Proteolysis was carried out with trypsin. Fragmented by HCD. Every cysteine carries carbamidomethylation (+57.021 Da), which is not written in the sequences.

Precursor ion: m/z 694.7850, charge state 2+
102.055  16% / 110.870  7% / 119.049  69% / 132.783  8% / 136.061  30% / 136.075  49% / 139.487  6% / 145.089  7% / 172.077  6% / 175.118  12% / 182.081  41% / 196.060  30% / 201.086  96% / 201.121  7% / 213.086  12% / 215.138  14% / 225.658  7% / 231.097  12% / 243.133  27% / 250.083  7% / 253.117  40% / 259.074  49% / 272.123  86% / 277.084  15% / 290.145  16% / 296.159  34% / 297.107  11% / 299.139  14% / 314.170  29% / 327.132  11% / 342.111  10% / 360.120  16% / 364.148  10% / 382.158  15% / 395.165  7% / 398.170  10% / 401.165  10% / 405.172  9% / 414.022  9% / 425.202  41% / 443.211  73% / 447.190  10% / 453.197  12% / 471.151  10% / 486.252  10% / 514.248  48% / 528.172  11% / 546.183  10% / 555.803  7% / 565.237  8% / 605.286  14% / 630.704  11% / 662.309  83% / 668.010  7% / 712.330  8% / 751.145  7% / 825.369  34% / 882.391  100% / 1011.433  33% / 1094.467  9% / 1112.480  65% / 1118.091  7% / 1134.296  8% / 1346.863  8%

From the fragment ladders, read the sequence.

Charge 2+ and m/z 694.7850 put the neutral mass of the precursor at 1387.555 Da.

y ladder, starting at 19.018 for water plus a proton, read from the C-terminus:
y1 175.118: +156.100 = R
y2 290.145: +115.027 = D
y3 405.172: +115.027 = D
y5 605.286: +200.114 = perhaps L/I + S, or T + V (order unknown)
y6 662.309: +57.023 = G
y7 825.369: +163.060 = Y
y8 882.391: +57.022 = G
y9 1011.433: +129.042 = E
y10 1112.480: +101.047 = T
Remainder from the last y ion to MH+: 276.08 = perhaps E + M(+15.99) (order unknown)

That gives <gap 276.08>TEGYG<gap 200.114>DDR; these steps do not settle the rest.

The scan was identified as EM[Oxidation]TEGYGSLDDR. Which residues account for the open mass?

276.08: EM[Oxidation], 276.078 by calculation
200.114: SL, 200.116 by calculation
Whole peptide: calculated 1387.556 Da, measured 1387.555.

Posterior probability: 99%
Annotation: y1+ at 175.118, y2+ at 290.145, y3+ at 405.172, y5+ at 605.286, y6+ at 662.309, y7+ at 825.369, y8+ at 882.391, y9+ at 1011.433, y10+ at 1112.480, b2+ at 277.084, y10-H2O+ at 1094.467, b2-CH4SO+ at 213.086, b2-H2O+ at 259.074, b3-H2O+ at 360.120, b5-H2O+ at 546.183, a1+ at 102.055, imm Y at 136.075